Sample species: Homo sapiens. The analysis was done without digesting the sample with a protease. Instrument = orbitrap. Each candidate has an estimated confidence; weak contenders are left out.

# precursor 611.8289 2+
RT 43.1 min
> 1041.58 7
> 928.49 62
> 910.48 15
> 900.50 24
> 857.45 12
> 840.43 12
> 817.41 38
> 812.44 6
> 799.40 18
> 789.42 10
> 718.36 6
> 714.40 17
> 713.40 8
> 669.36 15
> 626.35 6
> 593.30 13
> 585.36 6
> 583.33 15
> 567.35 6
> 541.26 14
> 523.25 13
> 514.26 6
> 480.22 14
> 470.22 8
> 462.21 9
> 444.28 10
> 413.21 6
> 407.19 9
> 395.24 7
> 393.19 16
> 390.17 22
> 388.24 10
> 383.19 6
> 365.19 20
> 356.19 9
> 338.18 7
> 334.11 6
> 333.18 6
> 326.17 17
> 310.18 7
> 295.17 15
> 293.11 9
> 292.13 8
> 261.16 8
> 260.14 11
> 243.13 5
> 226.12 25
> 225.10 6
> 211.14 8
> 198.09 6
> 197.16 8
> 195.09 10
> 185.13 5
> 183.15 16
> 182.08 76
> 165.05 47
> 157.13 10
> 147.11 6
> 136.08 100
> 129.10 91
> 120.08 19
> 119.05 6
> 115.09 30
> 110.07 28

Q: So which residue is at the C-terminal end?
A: Tyrosine, Y.

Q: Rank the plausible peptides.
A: {"KMKPLDGSALY": "99%"}

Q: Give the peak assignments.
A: [(136.08, "Y immonium"), (182.08, "y1+"), (260.14, "b2+"), (295.17, "y2+"), (326.17, "int. PLD"), (383.19, "int. PLDG"), (388.24, "b3+"), (470.22, "int. PLDGS"), (541.26, "int. PLDGSA"), (713.40, "b6+"), (817.41, "y8-H2O+"), (840.43, "b8-NH3+"), (857.45, "b8+"), (900.50, "a9+"), (910.48, "b9-H2O+"), (928.49, "b9+"), (1041.58, "b10+")]

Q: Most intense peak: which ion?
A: m/z 136.08 is Y immonium: the immonium ion of tyrosine.

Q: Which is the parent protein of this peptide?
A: Collagen alpha-3(VI) chain (COL6A3, P12111), residues 514 to 524.

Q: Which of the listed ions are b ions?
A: b2, b3, b6, b8, b9 and b10.